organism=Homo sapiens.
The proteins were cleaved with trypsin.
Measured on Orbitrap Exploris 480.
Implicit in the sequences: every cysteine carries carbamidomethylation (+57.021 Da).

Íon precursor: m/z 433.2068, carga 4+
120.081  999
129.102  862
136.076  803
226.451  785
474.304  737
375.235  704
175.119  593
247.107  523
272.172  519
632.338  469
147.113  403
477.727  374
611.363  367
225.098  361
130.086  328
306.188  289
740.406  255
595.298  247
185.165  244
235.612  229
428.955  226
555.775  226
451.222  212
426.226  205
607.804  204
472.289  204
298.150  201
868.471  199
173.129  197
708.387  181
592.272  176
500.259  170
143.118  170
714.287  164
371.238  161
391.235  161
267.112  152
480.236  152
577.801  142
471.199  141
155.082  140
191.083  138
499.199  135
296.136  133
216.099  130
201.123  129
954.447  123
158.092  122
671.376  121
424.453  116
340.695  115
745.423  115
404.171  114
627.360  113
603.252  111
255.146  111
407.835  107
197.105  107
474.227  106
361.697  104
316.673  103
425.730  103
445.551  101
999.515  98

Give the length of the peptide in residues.
14 residues in total.

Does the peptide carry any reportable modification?
The answer is no.

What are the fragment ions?
m/z 136.08: imm(Y)
m/z 158.09: y1-NH3
m/z 175.12: y1
m/z 306.19: y5^2
m/z 361.70: y6-H2O^2
m/z 375.24: y3
m/z 425.73: y7-H2O^2
m/z 426.23: y7-NH3^2
m/z 428.96: precursor-NH3^4
m/z 451.22: y11^3
m/z 474.30: y4
m/z 480.24: y12^3
m/z 499.20: b4-NH3
m/z 500.26: y8^2
m/z 555.78: y9-NH3^2
m/z 603.25: b5
m/z 607.80: y10^2
m/z 611.36: y5
m/z 714.29: b6-NH3
m/z 740.41: y6
m/z 868.47: y7
m/z 999.52: y8

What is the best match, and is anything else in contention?
QYSHSQMQEHVSLR (confidence 0.99)

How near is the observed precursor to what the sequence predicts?
Calc. m/z 433.2073, error -1.2 ppm.

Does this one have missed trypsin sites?
Count: 0.

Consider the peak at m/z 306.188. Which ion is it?
The signal at m/z 306.188 corresponds to y5^2, namely the last 5 residues (HVSLR), charge 2+.

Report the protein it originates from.
Collagen alpha-1(VI) chain (COL6A1, P12109), residues 664 to 677.